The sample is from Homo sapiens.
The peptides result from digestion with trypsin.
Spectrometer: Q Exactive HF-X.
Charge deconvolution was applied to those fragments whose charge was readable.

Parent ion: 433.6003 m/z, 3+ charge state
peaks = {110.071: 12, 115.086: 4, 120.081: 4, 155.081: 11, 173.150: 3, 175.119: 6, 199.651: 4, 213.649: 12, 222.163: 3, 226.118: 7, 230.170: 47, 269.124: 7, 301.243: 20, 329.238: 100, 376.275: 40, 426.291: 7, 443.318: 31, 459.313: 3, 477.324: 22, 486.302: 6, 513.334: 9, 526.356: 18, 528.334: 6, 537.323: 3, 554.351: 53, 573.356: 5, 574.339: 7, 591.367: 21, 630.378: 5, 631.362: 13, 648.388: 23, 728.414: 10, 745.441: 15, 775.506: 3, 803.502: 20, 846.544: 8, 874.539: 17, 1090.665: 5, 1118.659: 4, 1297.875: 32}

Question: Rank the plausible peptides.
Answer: {"(tmt)-VPQPGNTK(tmt)": "high, 99%"}

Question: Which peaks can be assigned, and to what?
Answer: {"376.275": "y1", "477.324": "y2", "591.367": "y3", "648.388": "y4", "745.441": "y5", "329.238": "b1", "426.291": "b2", "554.351": "b3", "459.313": "y2-H2O", "573.356": "y3-H2O", "574.339": "y3-NH3", "630.378": "y4-H2O", "631.362": "y4-NH3", "728.414": "y5-NH3", "537.323": "b3-NH3", "301.243": "a1", "526.356": "a3", "155.081": "PG internal", "226.118": "PQ internal", "269.124": "PGN internal", "230.170": "whole tag"}

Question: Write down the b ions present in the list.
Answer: b1, b2 and b3.

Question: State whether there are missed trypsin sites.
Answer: There are none.

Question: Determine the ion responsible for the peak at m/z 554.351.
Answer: m/z 554.351 is b3: the first 3 residues (VPQ), charge 1+.